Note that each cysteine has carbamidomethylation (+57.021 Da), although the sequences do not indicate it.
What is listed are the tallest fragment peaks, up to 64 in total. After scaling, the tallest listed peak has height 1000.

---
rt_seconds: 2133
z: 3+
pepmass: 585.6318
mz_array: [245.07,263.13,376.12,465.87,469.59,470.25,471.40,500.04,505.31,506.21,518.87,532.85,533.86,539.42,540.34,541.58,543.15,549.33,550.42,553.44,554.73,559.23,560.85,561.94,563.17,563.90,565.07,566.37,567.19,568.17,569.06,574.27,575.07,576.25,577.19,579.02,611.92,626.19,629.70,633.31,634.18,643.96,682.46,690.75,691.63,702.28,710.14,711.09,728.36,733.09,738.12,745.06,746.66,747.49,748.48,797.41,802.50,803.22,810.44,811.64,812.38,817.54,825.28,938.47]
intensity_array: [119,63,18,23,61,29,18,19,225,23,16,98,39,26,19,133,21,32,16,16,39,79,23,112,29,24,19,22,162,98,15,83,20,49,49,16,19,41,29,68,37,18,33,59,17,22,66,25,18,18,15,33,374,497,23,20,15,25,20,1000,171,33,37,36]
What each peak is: y(2)-H2O+ at 245.07; y(2)+ at 263.13; y(8)++ at 465.87; y(4)+ at 505.31; y(4)+ 13C at 506.21; b(11)++ at 561.94; y(5)+ at 633.31; y(5)+ 13C at 634.18; y(6)+ or b(14)++ at 746.66; b(15)++ at 811.64; y(7)+ at 817.54; b(9)+ at 938.47
Best match: GPNAEQVEIALKELED
Match confidence: 0.98
Formula: C75H123N19O29
Theoretical neutral mass: 1753.8734 Da
Precursor error: +0.1 ppm
Cleavages seen: 6 of 15
Measured neutral mass: 1753.874 Da

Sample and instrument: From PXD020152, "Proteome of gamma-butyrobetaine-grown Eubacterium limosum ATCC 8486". The sample is from Eubacterium limosum. Experimental condition: strain: ATCC 8486; genome: CP019962.1; material: cells; treatment: gamma-butyrobetaine as growth substrate; dose: 50 mM; medium: defined anaerobic low salt medium. Peptides were produced with trypsin as the protease. Which instrument? Orbitrap Fusion. Fragment tolerance: 0.5 m/z.